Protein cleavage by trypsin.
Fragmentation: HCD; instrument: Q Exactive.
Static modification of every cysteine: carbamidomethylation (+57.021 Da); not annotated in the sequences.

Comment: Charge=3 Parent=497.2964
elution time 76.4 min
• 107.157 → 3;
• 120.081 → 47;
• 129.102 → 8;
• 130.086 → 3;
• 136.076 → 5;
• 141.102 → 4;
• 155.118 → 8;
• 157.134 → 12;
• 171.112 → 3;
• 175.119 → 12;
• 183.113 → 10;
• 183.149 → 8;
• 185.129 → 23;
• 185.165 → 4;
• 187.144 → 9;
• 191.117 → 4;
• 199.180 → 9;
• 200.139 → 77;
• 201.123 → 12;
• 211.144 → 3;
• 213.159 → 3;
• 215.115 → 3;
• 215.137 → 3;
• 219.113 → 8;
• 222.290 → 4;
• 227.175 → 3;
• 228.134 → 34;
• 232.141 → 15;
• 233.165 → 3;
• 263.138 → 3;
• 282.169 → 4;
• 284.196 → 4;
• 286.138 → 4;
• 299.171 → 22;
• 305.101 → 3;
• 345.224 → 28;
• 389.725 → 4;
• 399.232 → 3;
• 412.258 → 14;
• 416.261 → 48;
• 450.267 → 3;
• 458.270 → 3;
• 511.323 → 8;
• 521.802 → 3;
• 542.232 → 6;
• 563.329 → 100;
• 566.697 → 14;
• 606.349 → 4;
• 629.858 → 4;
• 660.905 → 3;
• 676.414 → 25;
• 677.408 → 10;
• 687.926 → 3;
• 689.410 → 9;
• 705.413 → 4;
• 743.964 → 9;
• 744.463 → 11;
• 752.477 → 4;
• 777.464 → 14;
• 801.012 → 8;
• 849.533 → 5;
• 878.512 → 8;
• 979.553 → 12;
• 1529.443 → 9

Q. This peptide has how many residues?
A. 14 amino acid residues.

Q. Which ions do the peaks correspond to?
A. 120.08 [imm F], 157.13 [int IA-CO], 171.11 [int LG], 175.12 [y1], 183.11 [int VT-H2O], 185.13 [int IA], 185.17 [int LV-CO], 187.14 [int TI-CO], 191.12 [int FA-CO], 200.14 [a2], 201.12 [int VT], 213.16 [int LV], 215.12 [y2-NH3], 215.14 [int TI], 219.11 [int FA], 228.13 [b2], 232.14 [y2], 282.17 [y5(2+)], 284.20 [int ALV], 299.17 [b3], 345.22 [y3], 399.23 [y4-NH3], 412.26 [b4], 416.26 [y4], 511.32 [b5], 563.33 [y5], 676.41 [y6], 777.46 [y7], 878.51 [y8], 979.55 [y9]

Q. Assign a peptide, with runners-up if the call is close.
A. NIALVTTTIFALGR [99%]

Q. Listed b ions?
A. b2, b3, b4 and b5.